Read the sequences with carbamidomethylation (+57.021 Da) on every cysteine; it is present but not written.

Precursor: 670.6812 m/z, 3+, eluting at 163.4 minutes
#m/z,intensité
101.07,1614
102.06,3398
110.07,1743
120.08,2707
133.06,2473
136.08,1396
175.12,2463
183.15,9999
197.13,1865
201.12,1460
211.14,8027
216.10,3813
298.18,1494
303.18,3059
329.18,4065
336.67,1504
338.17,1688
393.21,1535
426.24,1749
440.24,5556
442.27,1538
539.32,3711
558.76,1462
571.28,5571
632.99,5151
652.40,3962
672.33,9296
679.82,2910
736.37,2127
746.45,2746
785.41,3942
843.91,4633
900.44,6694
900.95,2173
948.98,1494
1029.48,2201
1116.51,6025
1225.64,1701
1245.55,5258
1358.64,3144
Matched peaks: 175.12 y1+, 303.18 y2+, 440.24 y3+, 571.28 y4+, 672.33 y5+, 336.67 y5++, 785.41 y6+, 393.21 y6++, 900.44 y7+, 1029.48 y8+, 1116.51 y9+, 558.76 y9++, 1245.55 y10+, 1358.64 y11+, 679.82 y11++, 736.37 y12++, 843.91 y14++, 948.98 y16++, 632.99 y16+++, 211.14 b2+, 539.32 b5+, 652.40 b6+, 1225.64 b11+, 183.15 a2+, 201.12 internal LS, 216.10 internal SQ, 298.18 internal PLS, 329.18 internal LSQ, 426.24 internal PLSQ, 442.27 internal LSQL, 101.07 immonium Q, 102.06 immonium E, 110.07 immonium H
ID: LPLSQLLESEDLTMHQR
Assignment confidence: 0.99
Could also be: none
Mods: none | Chemical formula: C86H144N24O29S | Calculated monoisotopic mass: 2009.0252 Da | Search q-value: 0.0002 | Source protein: Extended synaptotagmin 2 (ESYT2, A0A8V1A5Y4) | Residues: 605-621 | Species: Gallus gallus | Measured neutral mass: 2009.022 Da

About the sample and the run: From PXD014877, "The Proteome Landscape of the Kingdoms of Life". Sample details: organism: Gallus gallus; fraction: high-pH fraction 7. Protease used: trypsin. The peptide ions were fragmented by HCD; the mass spectrometer was Q Exactive.